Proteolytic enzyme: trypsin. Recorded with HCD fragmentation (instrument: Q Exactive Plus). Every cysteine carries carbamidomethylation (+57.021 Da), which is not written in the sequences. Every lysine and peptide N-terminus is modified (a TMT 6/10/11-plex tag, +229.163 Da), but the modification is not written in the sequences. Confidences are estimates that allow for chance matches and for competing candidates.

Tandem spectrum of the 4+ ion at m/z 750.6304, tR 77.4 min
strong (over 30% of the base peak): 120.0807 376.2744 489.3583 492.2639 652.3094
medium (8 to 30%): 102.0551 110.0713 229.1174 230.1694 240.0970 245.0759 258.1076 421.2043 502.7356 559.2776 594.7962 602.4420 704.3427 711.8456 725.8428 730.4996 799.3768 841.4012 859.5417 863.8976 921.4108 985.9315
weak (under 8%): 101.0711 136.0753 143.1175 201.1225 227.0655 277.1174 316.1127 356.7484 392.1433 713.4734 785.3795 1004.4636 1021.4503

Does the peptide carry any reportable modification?
Nope.

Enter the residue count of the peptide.
It contains 21 residues.

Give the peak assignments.
376.2744: y(1)+; 489.3583: y(2)+; 602.4420: y(3)+; 730.4996: y(4)+; 859.5417: y(5)+; 492.2639: b(2)+; 704.3427: b(4)+; 841.4012: b(5)+; 421.2043: b(5)++; 1004.4636: b(6)+; 502.7356: b(6)++; 559.2776: b(7)++; 594.7962: b(8)++; 652.3094: b(9)++; 725.8428: b(10)++; 799.3768: b(11)++; 863.8976: b(12)++; 921.4108: b(13)++; 985.9315: b(14)++; 1021.4503: b(15)++; 713.4734: y(4)-NH3+; 201.1225: int VE-CO; 227.0655: int ED-H2O; 229.1174: int VE; 240.0970: int EQ-H2O; 245.0759: int ED; 258.1076: int EQ; 277.1174: int FE; 316.1127: int DEA; 392.1433: int FED; 101.0711: imm(Q); 102.0551: imm(E); 110.0713: imm(H); 120.0807: imm(F); 136.0753: imm(Y); 230.1694: whole tag

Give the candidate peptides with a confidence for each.
1) FDPDHYLADFFEDEAVEQILK, probability 99%

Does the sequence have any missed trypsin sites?
Missed cleavages: none.